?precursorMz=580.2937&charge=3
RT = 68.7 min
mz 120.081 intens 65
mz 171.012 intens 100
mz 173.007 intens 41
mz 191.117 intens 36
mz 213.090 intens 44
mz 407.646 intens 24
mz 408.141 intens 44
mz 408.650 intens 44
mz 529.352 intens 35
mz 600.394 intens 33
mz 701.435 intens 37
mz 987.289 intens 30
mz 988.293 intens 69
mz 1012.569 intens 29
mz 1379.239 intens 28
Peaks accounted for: {"imm F": 120.081, "a2": 191.117, "int(DEY)": 408.141, "y4": 529.352, "y5": 600.394, "y6": 701.435, "y9": 1012.569}
Assignment: AFDEYTPDVTAQIIR
Confidence in the match: 90%
Runners-up: none
Formula: C78H119N19O26
Theoretical neutral mass: 1737.8574 Da
Intensity explained: 42%
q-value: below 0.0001
Source protein: Foldase protein PrsA (prsA, Q97R51)
Position in protein: 138-152
Taxon: Streptococcus pneumoniae
Measured neutral mass: 1737.859 Da

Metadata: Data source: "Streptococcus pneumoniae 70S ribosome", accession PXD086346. The sample is from Streptococcus pneumoniae TIGR4. Experimental condition: strain: TIGR4; material: purified 70S ribosome; genotype: wild type; extract: in-gel trypsin digest, three gel slices. Protease for the digest: trypsin. Measurements were performed with Q Exactive HF as the instrument.